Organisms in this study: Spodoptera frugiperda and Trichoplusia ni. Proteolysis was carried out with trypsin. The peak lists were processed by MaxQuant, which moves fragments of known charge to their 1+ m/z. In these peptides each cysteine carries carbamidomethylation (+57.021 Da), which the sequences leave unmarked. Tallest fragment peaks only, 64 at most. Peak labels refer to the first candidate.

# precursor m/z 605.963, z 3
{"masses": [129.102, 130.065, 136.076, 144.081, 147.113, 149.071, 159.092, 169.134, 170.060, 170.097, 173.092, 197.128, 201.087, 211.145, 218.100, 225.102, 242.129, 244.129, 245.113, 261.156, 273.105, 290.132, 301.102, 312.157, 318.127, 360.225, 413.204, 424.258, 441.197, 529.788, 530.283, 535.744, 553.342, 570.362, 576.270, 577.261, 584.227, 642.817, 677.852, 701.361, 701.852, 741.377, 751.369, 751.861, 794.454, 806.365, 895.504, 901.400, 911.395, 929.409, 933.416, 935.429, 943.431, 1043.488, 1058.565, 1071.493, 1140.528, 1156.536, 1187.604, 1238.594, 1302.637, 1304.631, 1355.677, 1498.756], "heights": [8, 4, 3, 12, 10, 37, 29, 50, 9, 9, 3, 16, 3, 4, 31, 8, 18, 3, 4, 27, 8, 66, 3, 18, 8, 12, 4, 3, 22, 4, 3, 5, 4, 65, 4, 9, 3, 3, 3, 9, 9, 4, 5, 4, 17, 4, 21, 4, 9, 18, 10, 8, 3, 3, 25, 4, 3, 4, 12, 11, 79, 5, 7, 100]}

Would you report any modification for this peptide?
No modifications to list.

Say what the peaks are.
y1-H2O 129.10, Imm-Y 136.08, y1 147.11, Imm-W 159.09, internal-PV-CO 169.13, internal-PV 197.13, internal-PL 211.15, y2-NH3 244.13, y2 261.16, a2 290.13, internal-PVD 312.16, b2 318.13, y3 360.23, internal-PLVN 424.26, internal-PVDE 441.20, y9^2 529.79, y5 570.36, y11-H2O^2 642.82, y12^2 701.36, y7 794.45, y8 895.50, y9 1058.57, y10 1187.60, y11 1302.64, y13 1498.76

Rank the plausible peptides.
  WMPVDEYTSHPLVNK (99%)